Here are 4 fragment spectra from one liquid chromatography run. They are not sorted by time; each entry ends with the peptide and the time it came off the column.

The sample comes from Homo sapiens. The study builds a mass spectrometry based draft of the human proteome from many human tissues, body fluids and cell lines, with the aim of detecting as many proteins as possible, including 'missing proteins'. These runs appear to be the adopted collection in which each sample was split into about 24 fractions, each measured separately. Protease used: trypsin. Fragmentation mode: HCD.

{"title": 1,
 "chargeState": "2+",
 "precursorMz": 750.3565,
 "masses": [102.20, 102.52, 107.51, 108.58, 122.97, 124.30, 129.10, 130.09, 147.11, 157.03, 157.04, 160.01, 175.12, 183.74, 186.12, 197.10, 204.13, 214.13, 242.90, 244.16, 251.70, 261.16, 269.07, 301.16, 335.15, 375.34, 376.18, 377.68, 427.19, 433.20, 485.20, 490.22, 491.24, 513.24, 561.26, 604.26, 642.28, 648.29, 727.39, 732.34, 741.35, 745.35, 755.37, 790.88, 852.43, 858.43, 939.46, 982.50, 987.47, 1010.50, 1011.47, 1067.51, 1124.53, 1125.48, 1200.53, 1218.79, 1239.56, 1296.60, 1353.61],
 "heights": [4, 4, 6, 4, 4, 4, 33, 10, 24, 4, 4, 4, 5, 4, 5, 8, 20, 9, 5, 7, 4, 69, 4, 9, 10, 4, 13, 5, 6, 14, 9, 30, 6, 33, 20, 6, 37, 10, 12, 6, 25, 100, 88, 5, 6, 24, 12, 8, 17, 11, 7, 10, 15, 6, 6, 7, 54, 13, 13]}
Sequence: GRSPDELPSAGGDGGK
Confidence: secure, 99%
Other contenders: none
Fragment matches: 147.11: y1 | 204.13: y2 | 261.16: y3 | 376.18: y4 | 433.20: y5 | 490.22: y6 | 561.26: y7 | 648.29: y8 | 745.35: y9 | 858.43: y10 | 987.47: y11 | 214.13: b2 | 301.16: b3 | 513.24: b5 | 642.28: b6 | 755.37: b7 | 852.43: b8 | 939.46: b9 | 1010.50: b10 | 1067.51: b11 | 1124.53: b12 | 1239.56: b13 | 1296.60: b14 | 1353.61: b15 | 129.10: y1-18 | 130.09: y1-17 | 186.12: y2-18 | 197.10: b2-17 | 741.35: p-18^2 | 485.20: int(PSAGGD)
RT (min): 56.9

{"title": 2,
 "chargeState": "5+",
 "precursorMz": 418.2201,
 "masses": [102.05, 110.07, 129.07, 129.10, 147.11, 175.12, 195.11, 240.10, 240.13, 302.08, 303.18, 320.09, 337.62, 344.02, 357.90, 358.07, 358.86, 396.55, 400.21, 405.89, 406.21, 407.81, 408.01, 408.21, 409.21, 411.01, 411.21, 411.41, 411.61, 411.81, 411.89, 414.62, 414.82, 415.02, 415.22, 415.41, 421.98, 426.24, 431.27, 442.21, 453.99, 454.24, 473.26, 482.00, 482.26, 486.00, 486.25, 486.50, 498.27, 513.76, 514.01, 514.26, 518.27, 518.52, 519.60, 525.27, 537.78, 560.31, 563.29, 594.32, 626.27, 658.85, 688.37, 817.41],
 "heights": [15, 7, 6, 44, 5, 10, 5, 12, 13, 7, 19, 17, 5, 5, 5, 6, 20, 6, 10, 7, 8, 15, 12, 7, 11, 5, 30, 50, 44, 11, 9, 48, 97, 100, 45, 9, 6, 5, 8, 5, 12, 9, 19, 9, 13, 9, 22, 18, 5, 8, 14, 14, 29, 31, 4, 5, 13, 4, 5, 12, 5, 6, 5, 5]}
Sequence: QQEKEKELEKEQEKQR
Confidence: secure, 99%
Other contenders: none
Fragment matches: 175.12: y1 | 303.18: y2 | 431.27: y3 | 560.31: y4 | 688.37: y5 | 817.41: y6 | 409.21: y6^2 | 473.26: y7^2 | 537.78: y8^2 | 594.32: y9^2 | 396.55: y9^3 | 658.85: y10^2 | 482.26: y11^3 | 525.27: y12^3 | 514.26: b4 | 400.21: y6-18^2 | 240.10: b2-17 | 626.27: b5-17 | 442.21: b7-17^2 | 498.27: b8-18^2 | 414.62: p-18^5 | 414.82: p-17^5 | 102.05: Imm-E | 415.02: p-17^5 M+1 | 415.22: p-17^5 M+2 | 415.41: p-17^5 M+3
RT (min): 44.2

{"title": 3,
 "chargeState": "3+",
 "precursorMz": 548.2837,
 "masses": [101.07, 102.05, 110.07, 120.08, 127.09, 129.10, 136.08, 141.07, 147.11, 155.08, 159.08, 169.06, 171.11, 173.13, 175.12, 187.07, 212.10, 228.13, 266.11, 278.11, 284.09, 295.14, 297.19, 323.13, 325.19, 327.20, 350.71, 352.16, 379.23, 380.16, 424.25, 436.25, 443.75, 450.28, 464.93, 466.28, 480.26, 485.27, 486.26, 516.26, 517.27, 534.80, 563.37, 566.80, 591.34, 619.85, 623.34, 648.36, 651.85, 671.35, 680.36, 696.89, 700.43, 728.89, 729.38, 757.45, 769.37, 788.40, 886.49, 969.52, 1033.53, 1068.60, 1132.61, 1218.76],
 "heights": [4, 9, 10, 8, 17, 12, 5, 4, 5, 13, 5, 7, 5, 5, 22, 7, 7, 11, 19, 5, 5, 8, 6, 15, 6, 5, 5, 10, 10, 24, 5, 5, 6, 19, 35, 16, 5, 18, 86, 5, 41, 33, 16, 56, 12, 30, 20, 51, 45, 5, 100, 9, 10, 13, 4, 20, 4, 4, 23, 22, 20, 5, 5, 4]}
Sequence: EGPGGLVM[+15.9949]EGHLFKR
Confidence: secure, 99%
Other contenders: none
Fragment matches: 175.12: y1 | 450.28: y3 | 563.37: y4 | 700.43: y5 | 350.71: y5^2 | 757.45: y6 | 379.23: y6^2 | 886.49: y7 | 443.75: y7^2 | 1033.53: y8 | 517.27: y8^2 | 566.80: y9^2 | 623.34: y10^2 | 651.85: y11^2 | 680.36: y12^2 | 728.89: y13^2 | 486.26: y13^3 | 187.07: b2 | 969.52: y8-64 | 485.27: y8-64^2 | 1068.60: y9-64 | 534.80: y9-64^2 | 591.34: y10-64^2 | 619.85: y11-64^2 | 648.36: y12-64^2 | 671.35: y12-18^2 | 696.89: y13-64^2 | 169.06: b2-18 | 266.11: b3-18 | 323.13: b4-18 | 380.16: b5-18 | 102.05: a1 | 159.08: a2 | 127.09: int(GP-28) | 155.08: int(GP) | 171.11: int(GL) | 212.10: int(GPG) | 228.13: int(GGL) | 325.19: int(PGGL) | 327.20: int(GGLV) | 424.25: int(PGGLV) | 110.07: Imm-H | 120.08: Imm-F
RT (min): 84.6

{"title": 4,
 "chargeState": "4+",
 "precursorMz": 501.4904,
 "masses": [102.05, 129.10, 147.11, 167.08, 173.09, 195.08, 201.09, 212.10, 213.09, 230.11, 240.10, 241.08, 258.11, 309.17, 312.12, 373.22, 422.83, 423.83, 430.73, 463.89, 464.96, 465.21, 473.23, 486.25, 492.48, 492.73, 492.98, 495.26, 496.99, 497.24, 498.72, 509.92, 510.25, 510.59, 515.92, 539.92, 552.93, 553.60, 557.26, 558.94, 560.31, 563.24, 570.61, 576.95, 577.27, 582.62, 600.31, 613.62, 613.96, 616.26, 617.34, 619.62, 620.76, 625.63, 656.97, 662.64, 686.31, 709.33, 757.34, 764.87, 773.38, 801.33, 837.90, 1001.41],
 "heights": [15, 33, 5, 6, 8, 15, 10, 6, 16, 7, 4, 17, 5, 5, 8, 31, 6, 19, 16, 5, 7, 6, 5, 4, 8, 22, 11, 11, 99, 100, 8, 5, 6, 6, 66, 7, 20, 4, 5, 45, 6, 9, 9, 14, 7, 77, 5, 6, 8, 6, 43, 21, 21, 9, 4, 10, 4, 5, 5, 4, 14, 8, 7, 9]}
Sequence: QEAEGVREDEDKGQREK
Confidence: secure, 99%
Other contenders: none
Fragment matches: 147.11: y1 | 560.31: y4 | 617.34: y5 | 309.17: y5^2 | 373.22: y6^2 | 430.73: y7^2 | 495.26: y8^2 | 463.89: y11^3 | 773.38: y13^2 | 515.92: y13^3 | 837.90: y14^2 | 558.94: y14^3 | 582.62: y15^3 | 625.63: y16^3 | 258.11: b2 | 129.10: y1-18 | 600.31: y5-17 | 486.25: y8-18^2 | 764.87: y13-17^2 | 240.10: b2-18 | 241.08: b2-17 | 312.12: b3-17 | 498.72: b9-18^2 | 563.24: b10-18^2 | 620.76: b11-18^2 | 230.11: a2 | 496.99: p-18^4 | 497.24: p-17^4 | 173.09: int(EA-28) | 201.09: int(EA) | 102.05: Imm-E
RT (min): 44.5